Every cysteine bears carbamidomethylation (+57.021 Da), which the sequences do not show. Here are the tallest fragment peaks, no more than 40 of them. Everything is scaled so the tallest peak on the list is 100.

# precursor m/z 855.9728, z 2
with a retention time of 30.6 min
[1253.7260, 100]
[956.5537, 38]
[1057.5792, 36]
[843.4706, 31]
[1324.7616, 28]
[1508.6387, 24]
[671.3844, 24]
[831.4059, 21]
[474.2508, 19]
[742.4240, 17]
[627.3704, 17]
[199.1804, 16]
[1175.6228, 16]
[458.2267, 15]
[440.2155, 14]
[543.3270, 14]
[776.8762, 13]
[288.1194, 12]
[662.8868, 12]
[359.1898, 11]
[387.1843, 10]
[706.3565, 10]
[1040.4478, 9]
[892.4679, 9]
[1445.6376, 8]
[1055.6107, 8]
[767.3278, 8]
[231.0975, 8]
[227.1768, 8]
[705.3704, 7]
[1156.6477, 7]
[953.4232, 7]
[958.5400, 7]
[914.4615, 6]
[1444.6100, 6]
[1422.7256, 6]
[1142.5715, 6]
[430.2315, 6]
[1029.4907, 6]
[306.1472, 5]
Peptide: TEGVAPTVLTAGAPAVTR (99%)
Molecular formula: C74H127N21O25
Monoisotopic mass: 1709.9312 Da
Precursor error: -0.1 ppm
Share of listed intensity explained: 56%
Protein: N-acetylglucosaminyl-diphospho-decaprenol L-rhamnosyltransferase (wbbL1, A0A0D8FXU0)
Residues: 804-821
Measured neutral mass: 1709.931 Da
Residues the ladder does not order: T1-E2, P6-T7, G12-A13, P14-R18
Interpreted peaks:
y13	1253.7260
y10	956.5537
y9	843.4706
y14	1324.7616
y7	671.3844
y8	742.4240
y13++	627.3704
b5	458.2267
b5-H2O	440.2155
y5	543.3270
b3	288.1194
y14++	662.8868
b4	387.1843
y11	1055.6107
b2	231.0975
a5	430.2315

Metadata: The analysed material came from Ferrimicrobium acidiphilum DSM 19497. The sample: strain: DSM 19497; material: cells. Digestion enzyme: trypsin. Precursors were fragmented using HCD; instrument: Orbitrap Fusion.